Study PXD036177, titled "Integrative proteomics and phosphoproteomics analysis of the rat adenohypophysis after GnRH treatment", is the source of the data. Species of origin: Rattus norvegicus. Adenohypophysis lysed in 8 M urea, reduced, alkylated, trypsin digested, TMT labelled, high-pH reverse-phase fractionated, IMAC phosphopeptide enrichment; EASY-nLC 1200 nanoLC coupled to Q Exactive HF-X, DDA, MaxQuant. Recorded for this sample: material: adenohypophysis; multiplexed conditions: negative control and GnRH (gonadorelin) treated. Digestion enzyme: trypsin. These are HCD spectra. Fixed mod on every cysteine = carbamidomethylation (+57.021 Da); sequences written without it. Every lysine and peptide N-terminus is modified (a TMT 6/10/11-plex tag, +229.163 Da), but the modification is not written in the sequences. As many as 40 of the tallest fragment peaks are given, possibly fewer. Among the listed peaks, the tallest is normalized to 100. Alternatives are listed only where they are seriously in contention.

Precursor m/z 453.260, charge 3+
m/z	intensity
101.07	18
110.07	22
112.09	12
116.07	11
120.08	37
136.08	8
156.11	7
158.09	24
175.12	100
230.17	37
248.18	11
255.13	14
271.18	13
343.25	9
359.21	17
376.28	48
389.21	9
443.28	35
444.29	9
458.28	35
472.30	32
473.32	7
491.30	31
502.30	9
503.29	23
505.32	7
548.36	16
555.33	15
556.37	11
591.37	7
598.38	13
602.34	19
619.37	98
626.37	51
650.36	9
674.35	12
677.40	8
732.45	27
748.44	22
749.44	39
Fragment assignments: 175.12 -> y1; 230.17 -> cleaved tag; 443.28 -> b2; 158.09 -> y1-NH3; 101.07 -> immonium Q; 674.35 -> y6; 112.09 -> immonium R-NH3; 556.37 -> b3; 389.21 -> y3; 502.30 -> y4
Matches: {"VNLQGDIVDR": "99%"}
Molecular formula: C55[13C]4H101N16[15N]O19 | Monoisotopic mass: 1356.7564 Da | Matched intensity: 29% | Backbone bonds with an ion: 6 of 9 | Species: Rattus norvegicus
Probable second peptide in the scan: LDPALQDK (3+, m/z 453.28): 376.28 -> y1; 458.28 -> b2; 491.30 -> y2; 555.33 -> b3; 619.37 -> y3; 626.37 -> b4; 732.45 -> y4